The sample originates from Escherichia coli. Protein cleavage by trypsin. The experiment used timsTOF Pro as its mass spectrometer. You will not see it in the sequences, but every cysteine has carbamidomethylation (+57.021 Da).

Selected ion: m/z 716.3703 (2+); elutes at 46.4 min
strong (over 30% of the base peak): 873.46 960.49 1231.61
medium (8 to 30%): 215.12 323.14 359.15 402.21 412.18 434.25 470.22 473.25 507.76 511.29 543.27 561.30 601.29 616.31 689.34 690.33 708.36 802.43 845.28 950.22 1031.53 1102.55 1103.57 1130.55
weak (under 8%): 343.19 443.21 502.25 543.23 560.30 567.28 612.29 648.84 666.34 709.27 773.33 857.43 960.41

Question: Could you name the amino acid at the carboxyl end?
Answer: Lysine (K).

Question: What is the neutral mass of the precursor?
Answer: Using (m/z − 1.00728) × 2, the mass is 1430.726 Da.

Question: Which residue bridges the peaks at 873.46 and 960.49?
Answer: For a gap of 87.03, the match is serine (S), with residue mass 87.03.

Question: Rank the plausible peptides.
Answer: TVEAASALEQGDLK
Confidence: very high
Other contenders: none in contention

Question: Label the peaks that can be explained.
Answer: 960.49 -> y9, 873.46 -> y8, 1231.61 -> y12, 1031.53 -> y10, 802.43 -> y7, 689.34 -> y6, 507.76 -> y10-NH3^2, 543.27 -> y5-NH3, 616.31 -> y12^2, 612.29 -> b7-H2O, 560.30 -> y5, 343.19 -> int. ASAL